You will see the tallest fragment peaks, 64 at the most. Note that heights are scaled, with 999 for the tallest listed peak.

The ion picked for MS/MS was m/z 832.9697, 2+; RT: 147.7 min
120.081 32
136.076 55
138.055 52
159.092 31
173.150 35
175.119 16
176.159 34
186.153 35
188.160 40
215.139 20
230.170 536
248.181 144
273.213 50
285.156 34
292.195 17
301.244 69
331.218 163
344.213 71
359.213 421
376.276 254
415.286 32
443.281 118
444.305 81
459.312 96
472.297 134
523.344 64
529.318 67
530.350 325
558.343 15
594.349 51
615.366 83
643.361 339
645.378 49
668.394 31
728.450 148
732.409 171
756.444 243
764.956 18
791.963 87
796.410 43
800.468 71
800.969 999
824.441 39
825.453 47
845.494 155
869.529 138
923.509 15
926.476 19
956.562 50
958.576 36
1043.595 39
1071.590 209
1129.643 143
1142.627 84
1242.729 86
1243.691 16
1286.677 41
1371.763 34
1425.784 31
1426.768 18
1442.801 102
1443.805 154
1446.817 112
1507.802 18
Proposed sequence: (tmt)-EIGNIISDAM(ox)K(tmt), 99%
Modified residues: a TMT 6/10/11-plex tag on the N-terminus, oxidation on M10 and a TMT 6/10/11-plex tag on K11
Intensity explained: 74%
Bond coverage: 10 of 10
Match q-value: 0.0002
From protein: 60 kDa heat shock protein, mitochondrial (HSPD1, P10809)
Position in protein: 181-191
Organism: Homo sapiens
Residues whose order the peaks leave open: none
Interpreted peaks: {"800.97": "parent-CH4SO++", "230.17": "whole tag", "359.21": "b1+", "643.36": "b4+", "530.35": "y3-CH4SO+", "376.28": "y1+", "756.44": "b5+", "1071.59": "b8+", "732.41": "y5-CH4SO+", "331.22": "a1+", "845.49": "y6-CH4SO+", "728.45": "a5+", "1129.64": "y9-CH4SO+", "869.53": "b6+", "472.30": "b2+", "459.31": "y2-CH4SO+", "1242.73": "y10-CH4SO+", "1142.63": "b9+", "615.37": "a4+", "444.31": "a2+", "529.32": "b3+", "594.35": "y3+", "956.56": "b7+", "645.38": "y4-CH4SO+", "796.41": "y5+", "1043.60": "a8+", "958.58": "y7-CH4SO+", "285.16": "int(IGN)"}

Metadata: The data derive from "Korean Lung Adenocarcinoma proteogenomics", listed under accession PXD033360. Sample from Homo sapiens. Conditions of this sample: material: lung tissue; clinical group: never-smoker lung adenocarcinoma without EGFR or ALK alteration; extract: tryptic peptides, high-pH reversed-phase fraction, global proteome; fraction: 24. Digestion was done with trypsin. Note that the data were acquired on Q Exactive with HCD fragmentation.